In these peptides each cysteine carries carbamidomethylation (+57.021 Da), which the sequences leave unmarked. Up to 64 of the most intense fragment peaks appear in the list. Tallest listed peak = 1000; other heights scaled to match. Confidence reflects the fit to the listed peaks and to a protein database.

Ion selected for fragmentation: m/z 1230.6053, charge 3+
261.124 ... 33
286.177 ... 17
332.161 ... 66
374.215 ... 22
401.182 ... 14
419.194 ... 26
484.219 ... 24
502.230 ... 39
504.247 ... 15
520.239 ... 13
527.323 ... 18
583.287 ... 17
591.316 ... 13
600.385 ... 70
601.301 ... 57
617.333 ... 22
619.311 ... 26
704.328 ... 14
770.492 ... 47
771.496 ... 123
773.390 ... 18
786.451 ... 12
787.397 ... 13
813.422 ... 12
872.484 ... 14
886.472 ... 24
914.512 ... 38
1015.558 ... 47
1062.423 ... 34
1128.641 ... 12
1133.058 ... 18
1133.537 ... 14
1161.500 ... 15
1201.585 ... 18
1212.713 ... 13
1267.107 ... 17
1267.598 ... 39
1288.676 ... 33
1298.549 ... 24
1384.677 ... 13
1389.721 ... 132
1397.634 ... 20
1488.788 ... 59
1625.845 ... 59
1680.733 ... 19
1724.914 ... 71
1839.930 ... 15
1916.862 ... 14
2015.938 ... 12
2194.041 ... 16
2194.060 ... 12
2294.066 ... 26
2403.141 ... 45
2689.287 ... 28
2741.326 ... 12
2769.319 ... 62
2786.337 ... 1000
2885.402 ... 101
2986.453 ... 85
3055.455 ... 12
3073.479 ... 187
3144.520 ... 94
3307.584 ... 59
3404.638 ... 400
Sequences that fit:
* TALPYASTVPGVMHACGHDVHVTCLTGAADLLAAGR, 99%
Mods: only the fixed ones
Chemical formula: C158H253N47O49S3
Theoretical neutral mass: 3688.7912 Da
Precursor error: +0.8 ppm
Bonds covered: 24 of 35
From protein: Hydrolase YxeP (yxeP3, A0ABY3Z4G2)
Position in protein: 91-126
Species: Streptomyces rimosus
Precursor neutral mass: 3688.794 Da
Residues the ladder does not order: T1-L3, G11-V12, C16-H18, G27-A28, A29-D30, A33-R36
Matched peaks:
261.124 int PY
286.177 b3
332.161 int PYA
374.215 y4
419.194 int PYAS
520.239 int PYAST
600.385 y6
617.333 b6
619.311 int PYASTV
786.451 y8
787.397 b8-H2O
813.422 y16^2+
886.472 b9-H2O
914.512 y10
1015.558 y11
1128.641 y12
1133.058 y22^2+
1201.585 b23^2+
1267.107 y24^2+
1267.598 y24^2+ iso1
1288.676 b13
1384.677 y27-H2O^2+
1389.721 y14
1488.788 y15
1625.845 y16
1724.914 y17
1839.930 y18
2194.041 y21
2689.287 y26
2769.319 y27-NH3
2786.337 y27
2885.402 y28
2986.453 y29
3055.455 y30-H2O
3073.479 y30
3144.520 y31
3307.584 y32
3404.638 y33

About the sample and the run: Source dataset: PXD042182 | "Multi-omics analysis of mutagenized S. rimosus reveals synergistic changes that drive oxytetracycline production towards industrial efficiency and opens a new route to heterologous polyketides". The sample material stems from Streptomyces rimosus subsp. rimosus. Conditions of this sample: material: cells. Proteolysis was carried out with trypsin. For these measurements the instrument was Q Exactive HF. Where isotope peaks gave a fragment's charge, it was converted to its singly charged m/z.